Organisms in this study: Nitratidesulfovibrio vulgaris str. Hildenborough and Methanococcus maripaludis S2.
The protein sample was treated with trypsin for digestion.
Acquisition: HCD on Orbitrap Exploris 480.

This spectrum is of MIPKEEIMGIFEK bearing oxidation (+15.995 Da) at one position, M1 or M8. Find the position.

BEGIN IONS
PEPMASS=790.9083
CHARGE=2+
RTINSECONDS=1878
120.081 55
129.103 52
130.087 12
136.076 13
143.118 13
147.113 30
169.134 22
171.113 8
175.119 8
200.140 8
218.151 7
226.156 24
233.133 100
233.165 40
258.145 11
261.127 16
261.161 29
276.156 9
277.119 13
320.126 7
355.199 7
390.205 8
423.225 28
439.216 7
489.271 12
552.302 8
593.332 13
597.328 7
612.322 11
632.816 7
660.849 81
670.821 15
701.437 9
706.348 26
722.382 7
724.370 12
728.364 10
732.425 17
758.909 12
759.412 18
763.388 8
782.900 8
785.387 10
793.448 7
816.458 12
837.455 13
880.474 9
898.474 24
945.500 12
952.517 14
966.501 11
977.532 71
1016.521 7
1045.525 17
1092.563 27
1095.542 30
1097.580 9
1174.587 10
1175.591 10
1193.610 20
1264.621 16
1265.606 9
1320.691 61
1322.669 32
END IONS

Checked against y11^2 at 660.849, y9 at 1095.542 and y11 at 1320.691: M1 fits, no fit for M8. The site is M1, that is, M[Oxidation]IPKEEIMGIFEK.

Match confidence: 0.99
Matched peaks: 147.113 [y1]; 276.156 [y2]; 423.225 [y3]; 593.332 [y5]; 724.370 [y6]; 837.455 [y7]; 966.501 [y8]; 1095.542 [y9]; 612.322 [y10^2]; 1320.691 [y11]; 660.849 [y11^2]; 261.127 [b2]; 129.103 [y1-H2O]; 130.087 [y1-NH3]; 258.145 [y2-H2O]; 233.133 [a2]; 758.909 [precursor-CH4SO^2]; 143.118 [int GI-CO]; 171.113 [int GI]; 226.156 [int PK]; 277.119 [int FE]; 355.199 [int PKE]; 597.328 [int PKEEI]; 728.364 [int PKEEIM]; 120.081 [Imm-F]; 759.412 [precursor-CH4SO^2 isotope]
Probably mixed in: LFETDPSGALIEYK/2 at m/z 791.91, with 261.161 [b2]; 390.205 [b3]; 439.216 [y3]; 552.302 [y4]; 793.448 [y7]; 880.474 [y8]; 977.532 [y9]; 1092.563 [y10]; 1193.610 [y11]